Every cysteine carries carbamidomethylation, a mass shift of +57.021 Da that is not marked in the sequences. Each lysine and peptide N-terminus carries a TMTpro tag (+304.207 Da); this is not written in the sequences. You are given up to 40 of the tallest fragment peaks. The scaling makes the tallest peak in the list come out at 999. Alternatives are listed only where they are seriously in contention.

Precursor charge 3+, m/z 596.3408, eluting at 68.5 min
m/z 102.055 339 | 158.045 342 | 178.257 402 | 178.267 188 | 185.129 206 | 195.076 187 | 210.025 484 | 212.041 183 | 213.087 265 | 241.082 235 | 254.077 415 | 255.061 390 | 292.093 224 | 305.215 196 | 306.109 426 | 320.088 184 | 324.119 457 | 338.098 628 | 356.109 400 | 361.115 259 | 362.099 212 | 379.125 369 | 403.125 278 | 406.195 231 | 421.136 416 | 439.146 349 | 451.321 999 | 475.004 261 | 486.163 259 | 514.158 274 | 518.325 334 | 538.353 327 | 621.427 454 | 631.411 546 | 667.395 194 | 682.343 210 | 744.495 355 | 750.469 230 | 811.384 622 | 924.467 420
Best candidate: TM[Oxidation]EEILEGLK
Estimated probability: 99%
Monoisotopic mass: 1786.0043 Da | Precursor error: -2.1 ppm | Matched intensity: 25% | Bonds covered: 6 of 9 | From protein: Serine protease inhibitor A3K (Serpina3k, P07759) | Residues: 94-103 | Organism: Mus musculus | Neutral mass: 1786.001 Da | Order taken from the database: T1-E3, G8-L9
Matched peaks:
102.055 → immonium E
305.215 → intact tag
451.321 → y_1
621.427 → y_3
682.343 → b_3
750.469 → y_4
811.384 → b_4
924.467 → b_5

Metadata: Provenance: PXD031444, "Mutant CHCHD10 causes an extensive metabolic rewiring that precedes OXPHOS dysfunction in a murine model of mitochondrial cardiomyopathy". Sample organism: Mus musculus. Conditions of this sample: material: heart. Protease for the digest: trypsin. The instrument in this experiment was Orbitrap Fusion Lumos; ions were fragmented by HCD.